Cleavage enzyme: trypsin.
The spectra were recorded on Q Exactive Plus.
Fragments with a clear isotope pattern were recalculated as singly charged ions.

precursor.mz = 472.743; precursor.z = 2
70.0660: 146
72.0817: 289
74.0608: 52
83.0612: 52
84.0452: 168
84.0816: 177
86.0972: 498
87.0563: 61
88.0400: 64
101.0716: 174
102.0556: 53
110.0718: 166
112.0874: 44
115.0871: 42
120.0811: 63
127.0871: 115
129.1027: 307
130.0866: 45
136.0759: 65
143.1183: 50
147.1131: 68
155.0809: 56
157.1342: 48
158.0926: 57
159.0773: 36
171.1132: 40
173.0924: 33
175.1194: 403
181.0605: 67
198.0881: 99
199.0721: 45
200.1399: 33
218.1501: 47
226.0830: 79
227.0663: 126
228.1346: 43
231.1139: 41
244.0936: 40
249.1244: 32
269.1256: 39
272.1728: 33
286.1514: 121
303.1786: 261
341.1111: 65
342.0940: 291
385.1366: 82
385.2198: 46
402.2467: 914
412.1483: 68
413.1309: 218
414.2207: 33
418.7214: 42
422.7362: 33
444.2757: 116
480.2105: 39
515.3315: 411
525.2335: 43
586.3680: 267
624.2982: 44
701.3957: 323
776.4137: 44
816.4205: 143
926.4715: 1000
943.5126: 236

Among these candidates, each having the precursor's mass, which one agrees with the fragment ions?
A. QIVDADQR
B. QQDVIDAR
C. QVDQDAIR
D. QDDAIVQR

Selected: D, QDDAIVQR.

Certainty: 0.99
Fragment matches: y1 +R at 175.12, y2 +Q at 303.18, y3 +V at 402.25, y4 +I at 515.33, y5 +A at 586.37, y6 +D at 701.40, y7 +D at 816.42, b2 +QD at 244.09, y1-NH3 at 158.09, y2-NH3 at 286.15, y3-NH3 at 385.22, b2-H2O at 226.08, b2-NH3 at 227.07, b3-H2O at 341.11, b3-NH3 at 342.09, b4-H2O at 412.15, b4-NH3 at 413.13, b5-H2O at 525.23, b6-H2O at 624.30, a1 at 101.07, internal VQ-CO at 200.14, internal VQ at 228.13, imm. V at 72.08, imm. Q-NH3 at 84.05, imm. L/I at 86.10, imm. D at 88.04, imm. R-NH3 at 112.09